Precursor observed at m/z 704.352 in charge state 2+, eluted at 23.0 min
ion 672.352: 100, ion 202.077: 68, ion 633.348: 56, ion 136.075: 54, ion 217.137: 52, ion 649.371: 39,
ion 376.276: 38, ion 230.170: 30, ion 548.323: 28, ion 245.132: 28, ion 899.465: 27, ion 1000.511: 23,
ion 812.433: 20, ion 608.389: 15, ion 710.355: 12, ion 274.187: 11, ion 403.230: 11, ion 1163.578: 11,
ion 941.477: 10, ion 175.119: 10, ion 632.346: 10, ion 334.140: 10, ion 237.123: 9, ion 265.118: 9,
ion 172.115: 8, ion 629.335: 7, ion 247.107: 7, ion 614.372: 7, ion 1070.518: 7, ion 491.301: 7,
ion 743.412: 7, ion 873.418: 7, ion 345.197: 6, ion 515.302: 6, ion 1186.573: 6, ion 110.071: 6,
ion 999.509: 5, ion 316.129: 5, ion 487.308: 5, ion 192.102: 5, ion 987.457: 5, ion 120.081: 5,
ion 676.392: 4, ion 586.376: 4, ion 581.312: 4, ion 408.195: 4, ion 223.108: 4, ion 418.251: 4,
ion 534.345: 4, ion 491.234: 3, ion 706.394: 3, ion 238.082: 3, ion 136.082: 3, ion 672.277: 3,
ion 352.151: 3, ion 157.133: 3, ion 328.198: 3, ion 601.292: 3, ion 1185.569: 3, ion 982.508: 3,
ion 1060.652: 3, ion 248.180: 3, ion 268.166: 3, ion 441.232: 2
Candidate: [+229.1629]-DGIVEM[+15.9949]DEVR, probability 90%
PTMs: a TMT 6/10/11-plex tag on the N-terminus and oxidation on M6 | Intensity explained: 26% | Bond coverage: 7 of 9 | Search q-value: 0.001 | Neutral mass: 1406.689 Da
Assignments:
ion 672.352: 100 <parent-CH4SO++>, ion 202.077: 68 <?>, ion 633.348: 56 <?>, ion 136.075: 54 <?>, ion 217.137: 52 <?>, ion 649.371: 39 <?>,
ion 376.276: 38 <?>, ion 230.170: 30 <whole tag>, ion 548.323: 28 <?>, ion 245.132: 28 <?>, ion 899.465: 27 <?>, ion 1000.511: 23 <?>,
ion 812.433: 20 <?>, ion 608.389: 15 <?>, ion 710.355: 12 <?>, ion 274.187: 11 <y2>, ion 403.230: 11 <y3>, ion 1163.578: 11 <?>,
ion 941.477: 10 <b7-CH4SO>, ion 175.119: 10 <y1>, ion 632.346: 10 <?>, ion 334.140: 10 <?>, ion 237.123: 9 <?>, ion 265.118: 9 <?>,
ion 172.115: 8 <?>, ion 629.335: 7 <?>, ion 247.107: 7 <?>, ion 614.372: 7 <b4>, ion 1070.518: 7 <b8-CH4SO>, ion 491.301: 7 <?>,
ion 743.412: 7 <b5>, ion 873.418: 7 <?>, ion 345.197: 6 <b1>, ion 515.302: 6 <b3>, ion 1186.573: 6 <?>, ion 110.071: 6 <?>,
ion 999.509: 5 <y9-CH4SO>, ion 316.129: 5 <?>, ion 487.308: 5 <a3>, ion 192.102: 5 <?>, ion 987.457: 5 <b7-H2O>, ion 120.081: 5 <?>,
ion 676.392: 4 <?>, ion 586.376: 4 <a4>, ion 581.312: 4 <?>, ion 408.195: 4 <?>, ion 223.108: 4 <?>, ion 418.251: 4 <?>,
ion 534.345: 4 <?>, ion 491.234: 3 <?>, ion 706.394: 3 <?>, ion 238.082: 3 <?>, ion 136.082: 3 <?>, ion 672.277: 3 <?>,
ion 352.151: 3 <?>, ion 157.133: 3 <?>, ion 328.198: 3 <?>, ion 601.292: 3 <y5-CH4SO>, ion 1185.569: 3 <?>, ion 982.508: 3 <?>,
ion 1060.652: 3 <?>, ion 248.180: 3 <?>, ion 268.166: 3 <?>, ion 441.232: 2 <?>

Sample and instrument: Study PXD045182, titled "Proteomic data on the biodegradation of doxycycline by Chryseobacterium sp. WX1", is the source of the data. The sample analysed here came from Chryseobacterium sp. P567. Proteolysis was carried out with trypsin. The peptide ions were fragmented by HCD; the mass spectrometer was Orbitrap Exploris 480.